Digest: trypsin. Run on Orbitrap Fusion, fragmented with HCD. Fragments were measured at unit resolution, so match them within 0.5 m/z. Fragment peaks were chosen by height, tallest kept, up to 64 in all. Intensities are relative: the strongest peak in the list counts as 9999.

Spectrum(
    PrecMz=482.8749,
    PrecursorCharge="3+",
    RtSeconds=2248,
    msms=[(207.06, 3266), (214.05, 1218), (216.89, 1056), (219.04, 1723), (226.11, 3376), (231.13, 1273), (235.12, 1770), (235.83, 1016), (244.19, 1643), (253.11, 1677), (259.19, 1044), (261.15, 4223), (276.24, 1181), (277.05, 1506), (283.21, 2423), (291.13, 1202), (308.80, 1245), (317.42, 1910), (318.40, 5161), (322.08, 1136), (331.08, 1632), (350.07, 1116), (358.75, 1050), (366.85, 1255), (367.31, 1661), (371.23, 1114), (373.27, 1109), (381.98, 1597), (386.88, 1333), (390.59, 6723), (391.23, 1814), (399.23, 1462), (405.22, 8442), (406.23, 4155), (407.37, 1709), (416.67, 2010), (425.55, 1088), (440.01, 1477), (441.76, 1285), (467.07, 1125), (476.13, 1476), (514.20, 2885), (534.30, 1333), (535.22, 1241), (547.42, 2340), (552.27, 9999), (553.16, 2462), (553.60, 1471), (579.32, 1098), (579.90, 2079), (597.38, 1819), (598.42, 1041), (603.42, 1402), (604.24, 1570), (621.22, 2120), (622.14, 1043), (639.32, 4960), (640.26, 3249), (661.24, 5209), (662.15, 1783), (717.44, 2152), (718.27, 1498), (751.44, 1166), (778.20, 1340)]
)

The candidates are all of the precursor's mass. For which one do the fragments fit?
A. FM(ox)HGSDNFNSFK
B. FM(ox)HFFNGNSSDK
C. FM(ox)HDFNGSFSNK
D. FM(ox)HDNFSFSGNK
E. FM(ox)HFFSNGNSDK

FM(ox)HDNFSFSGNK, labeled D. b and y ions matched in the spectrum: 2 for A, 3 for B, 4 for C, 10 for D and 4 for E.

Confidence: high
Ions assigned: 261.15 -> y2, 405.22 -> y4, 552.27 -> y5, 639.32 -> y6, 661.24 -> b5, 331.08 -> b5²⁺, 534.30 -> y5-H2O, 553.16 -> y5 iso1, 662.15 -> b5 iso1